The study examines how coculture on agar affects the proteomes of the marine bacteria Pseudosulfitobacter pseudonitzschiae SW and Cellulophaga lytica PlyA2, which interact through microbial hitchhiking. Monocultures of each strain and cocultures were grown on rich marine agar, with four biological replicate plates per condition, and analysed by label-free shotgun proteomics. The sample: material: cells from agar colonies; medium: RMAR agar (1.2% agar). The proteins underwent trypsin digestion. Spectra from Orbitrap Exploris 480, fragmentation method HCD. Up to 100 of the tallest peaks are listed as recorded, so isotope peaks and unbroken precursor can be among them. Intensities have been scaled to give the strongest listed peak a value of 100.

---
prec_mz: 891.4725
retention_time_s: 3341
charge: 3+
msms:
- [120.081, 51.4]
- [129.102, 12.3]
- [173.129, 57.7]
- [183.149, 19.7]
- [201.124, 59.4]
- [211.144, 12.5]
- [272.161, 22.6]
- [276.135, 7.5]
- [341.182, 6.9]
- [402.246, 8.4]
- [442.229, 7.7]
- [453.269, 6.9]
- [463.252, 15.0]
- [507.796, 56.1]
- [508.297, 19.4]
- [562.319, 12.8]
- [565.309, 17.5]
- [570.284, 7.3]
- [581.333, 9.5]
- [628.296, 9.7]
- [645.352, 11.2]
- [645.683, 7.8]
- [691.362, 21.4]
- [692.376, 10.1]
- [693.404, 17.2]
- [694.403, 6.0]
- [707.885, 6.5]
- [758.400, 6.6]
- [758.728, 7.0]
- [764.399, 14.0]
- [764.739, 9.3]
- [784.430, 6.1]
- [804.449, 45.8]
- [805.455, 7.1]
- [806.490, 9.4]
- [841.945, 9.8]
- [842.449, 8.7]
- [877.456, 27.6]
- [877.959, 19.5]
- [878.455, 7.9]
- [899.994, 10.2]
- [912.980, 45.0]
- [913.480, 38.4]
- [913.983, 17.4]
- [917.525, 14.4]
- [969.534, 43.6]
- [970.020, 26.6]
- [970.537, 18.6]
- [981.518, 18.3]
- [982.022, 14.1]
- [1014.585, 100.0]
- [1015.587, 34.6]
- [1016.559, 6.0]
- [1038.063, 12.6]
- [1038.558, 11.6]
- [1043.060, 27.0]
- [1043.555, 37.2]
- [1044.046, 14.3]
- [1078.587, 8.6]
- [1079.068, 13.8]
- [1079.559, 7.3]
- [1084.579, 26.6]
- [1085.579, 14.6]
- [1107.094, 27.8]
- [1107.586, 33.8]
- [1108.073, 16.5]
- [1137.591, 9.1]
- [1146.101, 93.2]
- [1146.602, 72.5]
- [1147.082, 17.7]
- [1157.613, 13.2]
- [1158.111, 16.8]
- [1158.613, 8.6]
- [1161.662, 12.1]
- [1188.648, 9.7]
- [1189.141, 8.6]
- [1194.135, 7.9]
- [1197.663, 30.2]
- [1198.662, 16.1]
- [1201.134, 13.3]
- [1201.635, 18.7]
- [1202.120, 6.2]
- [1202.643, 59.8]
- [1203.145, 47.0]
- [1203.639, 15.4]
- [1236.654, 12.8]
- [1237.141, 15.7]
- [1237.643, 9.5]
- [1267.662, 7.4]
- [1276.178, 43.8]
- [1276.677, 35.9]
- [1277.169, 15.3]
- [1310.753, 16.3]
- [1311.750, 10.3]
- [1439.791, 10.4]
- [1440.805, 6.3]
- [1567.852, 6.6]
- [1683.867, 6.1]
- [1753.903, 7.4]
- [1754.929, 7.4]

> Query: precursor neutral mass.
2671.396 Da, i.e. (m/z − 1.00728) × 3.

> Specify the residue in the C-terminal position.
That is arginine (R).

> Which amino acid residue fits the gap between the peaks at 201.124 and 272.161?
The gap equals 71.037 and corresponds to alanine (A), which has a residue mass of 71.037.

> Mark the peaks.
402.246	y3+
565.309	y4+
693.404	y5+
806.490	y6+
1084.579	y8+
1197.663	y9+
1310.753	y10+
1439.791	y11+
1567.852	y12+
784.430	y12++
841.945	y13++
1753.903	y14+
877.456	y14++
912.980	y15++
1043.060	y17++
1078.587	y18++
1107.094	y19++
1157.613	y20++
1201.134	y21++
1236.654	y22++
201.124	b2+
272.161	b3+
341.182	b4-H2O+
442.229	b5-H2O+
570.284	b7-H2O+
173.129	a2+
276.135	internal GAF
120.081	F immonium
694.403	y5+ 13C
842.449	y13++ 13C
877.959	y14++ 13C
878.455	y14++ 13C2
913.480	y15++ 13C
913.983	y15++ 13C2
1043.555	y17++ 13C
1085.579	y8+ 13C
1158.111	y20++ 13C
1158.613	y20++ 13C2
1198.662	y9+ 13C
1201.635	y21++ 13C
1311.750	y10+ 13C
1440.805	y11+ 13C

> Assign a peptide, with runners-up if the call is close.
SLASTGAFIAADQEIIDYLKYNLR
Confidence in the match: 99%